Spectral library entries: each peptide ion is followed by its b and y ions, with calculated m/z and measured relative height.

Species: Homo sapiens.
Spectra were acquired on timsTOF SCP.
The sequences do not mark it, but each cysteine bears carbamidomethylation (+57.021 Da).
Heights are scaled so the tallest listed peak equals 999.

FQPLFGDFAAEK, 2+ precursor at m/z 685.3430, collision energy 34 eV
276.134(621) = b2
276.155(450) = y2
347.193(142) = y3
373.187(264) = b3
418.230(290) = y4
486.271(247) = b4
565.298(314) = y5
633.340(189) = b5
680.325(186) = y6
737.346(540) = y7
884.415(296) = y8
997.499(209) = y9
1094.531(584) = b10
1094.552(999) = y10

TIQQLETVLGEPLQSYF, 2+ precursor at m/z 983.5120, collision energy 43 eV
329.150(213) = y2
343.198(434) = b3
416.182(231) = y3
471.256(345) = b4
544.240(338) = y4
584.340(252) = b5
713.383(448) = b6
754.377(999) = y6
814.430(242) = b7
883.420(302) = y7
913.499(803) = b8
940.441(249) = y8
1026.583(149) = b9
1053.525(270) = y9
1083.604(174) = b10
1152.594(334) = y10
1212.647(213) = b11
1253.641(181) = y11
1422.784(117) = b13
1637.875(213) = b15

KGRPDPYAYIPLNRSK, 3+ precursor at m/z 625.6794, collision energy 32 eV
357.716(808) = y6++
524.764(646) = b9++
554.305(371) = b5
617.373(515) = y5
651.357(574) = b6
661.367(473) = y11++
714.426(999) = y6
827.510(568) = y7
1048.521(341) = b9
1061.610(299) = y9

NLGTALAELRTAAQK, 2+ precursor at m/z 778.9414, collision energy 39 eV
386.203(999) = b4
457.241(887) = b5
518.293(500) = y5
641.362(775) = b7
674.394(358) = y6
770.404(634) = b8
787.478(507) = y7
916.521(365) = y8
987.558(410) = y9

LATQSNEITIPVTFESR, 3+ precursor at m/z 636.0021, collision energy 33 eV
418.219(999) = y7++
538.262(799) = y4
639.310(518) = y5
744.352(385) = b7
835.431(525) = y7
857.436(266) = b8
958.484(74) = b9

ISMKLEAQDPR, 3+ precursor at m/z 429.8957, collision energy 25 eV
515.257(999) = y4
586.294(384) = y5
587.798(789) = y10++
715.337(580) = y6
773.423(426) = b7
956.516(370) = y8

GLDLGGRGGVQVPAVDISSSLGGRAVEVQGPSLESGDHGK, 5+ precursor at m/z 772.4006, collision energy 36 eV
341.193(692) = y3
456.245(574) = b5
505.773(920) = b11++
542.257(669) = y11++
600.274(802) = y6
606.286(999) = y12++
720.342(881) = y14++
729.316(621) = y7
783.411(991) = b9
882.479(354) = b10
940.466(566) = y19++
1010.538(488) = b11
1026.485(79) = y10
1083.506(464) = y11
1109.606(991) = b12
1127.557(732) = y23++
1241.612(559) = y25++
1291.146(920) = y26++

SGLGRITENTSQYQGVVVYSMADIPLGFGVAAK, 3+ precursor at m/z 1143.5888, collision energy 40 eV
289.187(823) = y3
445.277(236) = y5
584.352(641) = b6
592.345(533) = y6
622.815(641) = b12++
649.367(668) = y7
685.399(540) = b7
704.347(722) = b13++
762.451(67) = y8
796.887(554) = b15++
814.442(479) = b8
819.932(702) = y16++
846.421(776) = b16++
859.504(655) = y9
895.955(817) = b17++
928.485(175) = b9
945.489(999) = b18++
972.588(655) = y10
1011.540(682) = y20++
1027.021(169) = b19++
1070.537(358) = b20++
1087.615(594) = y11
1136.057(797) = b21++
1158.652(398) = y12
1171.576(628) = b22++
1229.089(331) = b23++
1244.623(61) = b12
1285.631(513) = b24++
1289.692(513) = y13
1376.724(851) = y14
1407.686(378) = b13
1539.788(351) = y15
1570.790(398) = b30++
1638.856(304) = y16

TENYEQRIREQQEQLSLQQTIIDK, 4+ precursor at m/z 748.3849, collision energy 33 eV
262.140(670) = y2
345.140(535) = b3
375.224(503) = y3
423.240(857) = y7++
479.782(586) = y8++
488.308(361) = y4
589.356(567) = y5
637.246(445) = b5
717.414(567) = y6
845.473(445) = y7
852.900(522) = b13++
916.930(625) = b14++
921.406(999) = b7
958.557(438) = y8
973.472(786) = b15++
979.021(58) = y16++
1016.988(754) = b16++
1045.589(361) = y9
1073.530(696) = b17++
1137.559(271) = b18++

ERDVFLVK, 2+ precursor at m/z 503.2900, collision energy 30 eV
286.151(628) = b2
401.178(258) = b3
500.246(549) = b4
506.334(867) = y4
647.315(999) = b5
760.399(569) = b6
859.467(251) = b7